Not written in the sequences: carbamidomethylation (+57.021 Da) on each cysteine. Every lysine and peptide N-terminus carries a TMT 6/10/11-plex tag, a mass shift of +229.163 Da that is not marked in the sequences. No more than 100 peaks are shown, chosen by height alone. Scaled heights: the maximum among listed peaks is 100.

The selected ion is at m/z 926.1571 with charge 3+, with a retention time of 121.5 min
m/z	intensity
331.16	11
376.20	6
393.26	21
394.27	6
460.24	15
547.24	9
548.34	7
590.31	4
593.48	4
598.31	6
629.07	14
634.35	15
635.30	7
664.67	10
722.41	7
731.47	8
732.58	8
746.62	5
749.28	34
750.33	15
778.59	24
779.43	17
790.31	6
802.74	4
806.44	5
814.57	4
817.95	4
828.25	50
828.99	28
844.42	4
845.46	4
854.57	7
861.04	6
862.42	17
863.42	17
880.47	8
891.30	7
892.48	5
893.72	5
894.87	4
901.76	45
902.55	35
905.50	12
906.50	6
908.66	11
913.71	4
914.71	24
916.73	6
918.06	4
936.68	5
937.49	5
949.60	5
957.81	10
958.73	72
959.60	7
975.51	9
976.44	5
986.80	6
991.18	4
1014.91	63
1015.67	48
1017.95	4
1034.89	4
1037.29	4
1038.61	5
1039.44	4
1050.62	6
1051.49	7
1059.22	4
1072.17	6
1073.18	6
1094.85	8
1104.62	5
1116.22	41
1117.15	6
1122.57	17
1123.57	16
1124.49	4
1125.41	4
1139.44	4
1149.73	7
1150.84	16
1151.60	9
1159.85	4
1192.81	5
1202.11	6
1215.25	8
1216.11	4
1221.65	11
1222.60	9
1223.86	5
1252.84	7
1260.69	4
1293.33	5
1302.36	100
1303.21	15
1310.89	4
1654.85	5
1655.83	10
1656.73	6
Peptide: YPPPAVESDAADIVFLIDSSEGVR (confidence 0.90)
Theoretical neutral mass: 2775.4170 Da
Mass error: +11.7 ppm
Matched intensity: 36%
Bond coverage: 12 of 23
Protein: Collagen alpha-3(VI) chain (COL6A3, P12111)
Fragment assignments:
331.16 → y3+
393.26 → b1+
394.27 → b1+ 13C
460.24 → y4+
547.24 → y5+
629.07 → b10++
634.35 → y6+
635.30 → y6+ 13C
749.28 → y7+
750.33 → y7+ 13C
778.59 → b13++
828.25 → b14++
844.42 → y8-H2O+
854.57 → b6+
862.42 → y8+
901.76 → b15++
957.81 → b16++
975.51 → y9+
976.44 → y9+ 13C
1014.91 → b17++
1072.17 → b18++
1104.62 → y10-H2O+
1122.57 → y10+
1192.81 → y23++
1221.65 → y11+
1222.60 → y11+ 13C
1654.85 → b14+

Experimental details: Biological source: Homo sapiens. Experimental condition: material: formalin-fixed paraffin-embedded tumour tissue; clinical group: soft tissue sarcoma; mixed: 10 sarcoma patient samples plus pooled reference; fraction: high-pH fraction 04. Proteolysis was carried out with trypsin. Acquired on Orbitrap Fusion Lumos with CID. MS2 resolution: low (0.5 m/z tolerance).